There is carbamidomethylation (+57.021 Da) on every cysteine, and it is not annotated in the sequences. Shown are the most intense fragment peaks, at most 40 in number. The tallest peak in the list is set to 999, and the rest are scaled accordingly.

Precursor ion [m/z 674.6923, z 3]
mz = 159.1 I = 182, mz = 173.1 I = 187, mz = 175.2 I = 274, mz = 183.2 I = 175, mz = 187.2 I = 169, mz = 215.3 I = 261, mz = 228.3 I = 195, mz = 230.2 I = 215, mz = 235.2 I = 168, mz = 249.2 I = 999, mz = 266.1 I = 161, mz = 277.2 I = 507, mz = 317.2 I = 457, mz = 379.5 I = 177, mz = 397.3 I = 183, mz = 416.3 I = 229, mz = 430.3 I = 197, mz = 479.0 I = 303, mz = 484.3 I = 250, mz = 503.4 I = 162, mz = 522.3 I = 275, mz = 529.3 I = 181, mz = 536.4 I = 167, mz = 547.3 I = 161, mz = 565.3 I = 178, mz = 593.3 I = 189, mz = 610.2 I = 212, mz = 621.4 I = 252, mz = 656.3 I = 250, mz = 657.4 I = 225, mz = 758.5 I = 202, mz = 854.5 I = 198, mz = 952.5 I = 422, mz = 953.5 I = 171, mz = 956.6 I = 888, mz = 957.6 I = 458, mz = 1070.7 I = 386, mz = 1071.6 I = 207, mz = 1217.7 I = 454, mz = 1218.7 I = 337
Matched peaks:
249.2 → a2
956.6 → y8
277.2 → b2
957.6 → y8 M+1
1217.7 → y10
952.5 → b8
1070.7 → y9
1218.7 → y10 M+1
479.0 → y8²⁺
522.3 → y4
175.2 → y1
621.4 → y5
1071.6 → y9 M+1
758.5 → y6
430.3 → y7²⁺
228.3 → y2-H2O
953.5 → b8 M+1
Candidates: {"LYVSNDIFNPTHVYLAR": "99%"}
Formula: C94H140N24O26 | Theoretical neutral mass: 2021.0371 Da | Bonds covered: 9 of 16 | Protein match: Uncharacterized protein (Tb03.30P12.1100, Q57ZA3) | Location: 66-82 | Taxon: Trypanosoma brucei | Precursor neutral mass: 2021.055 Da

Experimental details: Organism of origin: Trypanosoma brucei. Recorded for this sample: strain: procyclic form 29-13; material: mitochondrial extract; extract: streptavidin pulldown of biotinylated proteins; genotype: RESC8-TurboID, RESC14 RNAi. The digesting enzyme was trypsin. Precursors were fragmented using HCD; instrument: Orbitrap Fusion Lumos. Fragment tolerance: 0.5 m/z.